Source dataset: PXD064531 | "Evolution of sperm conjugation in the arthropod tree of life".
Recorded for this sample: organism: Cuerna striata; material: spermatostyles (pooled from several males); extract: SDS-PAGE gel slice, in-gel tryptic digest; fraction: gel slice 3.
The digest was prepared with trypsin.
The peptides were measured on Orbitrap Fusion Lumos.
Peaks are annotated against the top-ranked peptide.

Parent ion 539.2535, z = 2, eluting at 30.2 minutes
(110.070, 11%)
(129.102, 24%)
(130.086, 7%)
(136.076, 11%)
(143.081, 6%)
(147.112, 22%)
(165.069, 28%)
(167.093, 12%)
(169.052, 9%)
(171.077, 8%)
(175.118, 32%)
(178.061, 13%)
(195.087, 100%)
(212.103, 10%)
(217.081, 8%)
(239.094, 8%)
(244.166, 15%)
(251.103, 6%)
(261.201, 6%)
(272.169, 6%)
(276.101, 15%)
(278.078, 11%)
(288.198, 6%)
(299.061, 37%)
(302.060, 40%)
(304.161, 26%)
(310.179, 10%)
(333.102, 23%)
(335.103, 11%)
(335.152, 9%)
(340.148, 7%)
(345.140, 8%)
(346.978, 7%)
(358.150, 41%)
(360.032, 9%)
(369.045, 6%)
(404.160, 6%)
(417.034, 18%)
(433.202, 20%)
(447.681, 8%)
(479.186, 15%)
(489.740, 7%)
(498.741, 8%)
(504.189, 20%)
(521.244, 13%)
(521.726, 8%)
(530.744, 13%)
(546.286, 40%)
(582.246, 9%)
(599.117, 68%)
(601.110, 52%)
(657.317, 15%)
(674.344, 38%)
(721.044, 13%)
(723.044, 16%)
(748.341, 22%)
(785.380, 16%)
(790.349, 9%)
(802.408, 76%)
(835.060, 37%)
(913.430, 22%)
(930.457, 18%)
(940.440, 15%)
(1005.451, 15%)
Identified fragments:
| m/z | ion |
|---|---|
| 175.118 | y1 |
| 212.103 | b2-64 |
| 276.101 | b2 |
| 304.161 | y2 |
| 404.160 | b3 |
| 433.202 | y3 |
| 530.744 | parent-17^2 |
| 546.286 | y4 |
| 657.317 | y5-17 |
| 674.344 | y5 |
| 785.380 | y6-17 |
| 802.408 | y6 |
| 913.430 | y7-17 |
| 930.457 | y7 |
Match: M(ox)QQQLEER, confident, 99%
PTMs: oxidation on M1; Elemental formula: C42H72N14O17S; Monoisotopic mass: 1076.4921 Da; Mass error: +0.4 ppm; Intensity explained: 28%; Backbone bonds with an ion: 7 of 7; Order not shown by the fragments: none